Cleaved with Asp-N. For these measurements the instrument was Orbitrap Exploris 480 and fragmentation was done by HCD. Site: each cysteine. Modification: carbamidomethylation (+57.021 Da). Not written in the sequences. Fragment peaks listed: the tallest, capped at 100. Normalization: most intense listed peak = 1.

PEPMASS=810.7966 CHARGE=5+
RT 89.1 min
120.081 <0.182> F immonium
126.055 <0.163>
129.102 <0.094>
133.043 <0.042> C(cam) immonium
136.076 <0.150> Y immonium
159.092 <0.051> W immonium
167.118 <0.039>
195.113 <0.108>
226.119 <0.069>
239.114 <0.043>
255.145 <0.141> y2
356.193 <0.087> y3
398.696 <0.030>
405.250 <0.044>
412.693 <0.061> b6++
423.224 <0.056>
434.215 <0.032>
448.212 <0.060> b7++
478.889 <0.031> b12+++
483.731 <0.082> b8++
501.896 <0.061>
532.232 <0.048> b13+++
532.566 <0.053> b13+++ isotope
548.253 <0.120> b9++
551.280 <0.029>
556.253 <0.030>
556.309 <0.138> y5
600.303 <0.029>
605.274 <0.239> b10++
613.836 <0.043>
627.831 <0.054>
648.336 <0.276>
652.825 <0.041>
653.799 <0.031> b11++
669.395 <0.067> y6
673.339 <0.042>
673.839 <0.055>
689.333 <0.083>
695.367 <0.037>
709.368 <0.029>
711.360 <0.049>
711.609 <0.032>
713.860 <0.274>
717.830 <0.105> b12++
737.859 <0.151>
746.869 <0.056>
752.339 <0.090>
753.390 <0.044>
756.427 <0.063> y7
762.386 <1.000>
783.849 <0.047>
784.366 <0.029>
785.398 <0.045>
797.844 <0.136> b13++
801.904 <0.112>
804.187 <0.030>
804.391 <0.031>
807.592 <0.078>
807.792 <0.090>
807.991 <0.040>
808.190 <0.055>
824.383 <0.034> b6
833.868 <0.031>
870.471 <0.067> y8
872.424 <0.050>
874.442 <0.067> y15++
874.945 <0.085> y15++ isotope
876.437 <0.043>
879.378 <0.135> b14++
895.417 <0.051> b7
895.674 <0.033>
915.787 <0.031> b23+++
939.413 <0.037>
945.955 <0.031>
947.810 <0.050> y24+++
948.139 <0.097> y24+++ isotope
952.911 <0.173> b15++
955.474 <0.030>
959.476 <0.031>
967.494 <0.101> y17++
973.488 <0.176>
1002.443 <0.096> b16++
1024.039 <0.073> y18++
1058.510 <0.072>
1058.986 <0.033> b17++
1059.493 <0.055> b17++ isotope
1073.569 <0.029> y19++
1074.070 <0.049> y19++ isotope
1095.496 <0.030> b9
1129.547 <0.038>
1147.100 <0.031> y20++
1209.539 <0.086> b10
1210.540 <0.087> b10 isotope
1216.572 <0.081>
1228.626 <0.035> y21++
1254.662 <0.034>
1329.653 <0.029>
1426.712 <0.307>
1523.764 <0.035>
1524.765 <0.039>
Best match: DTWQRHAAENPQCYFVLSVKGKEFCQNSITVTHV (confident)
Modifications: only the fixed ones | Molecular formula: C178H269N51O54S2 | Monoisotopic mass: 4048.9312 Da | Precursor error: +3.8 ppm | Intensity explained: 41% | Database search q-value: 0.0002 | Order taken from the database: D1-H6, S18-V19, K20-E23, F24-Q26, T30-V31, H33-V34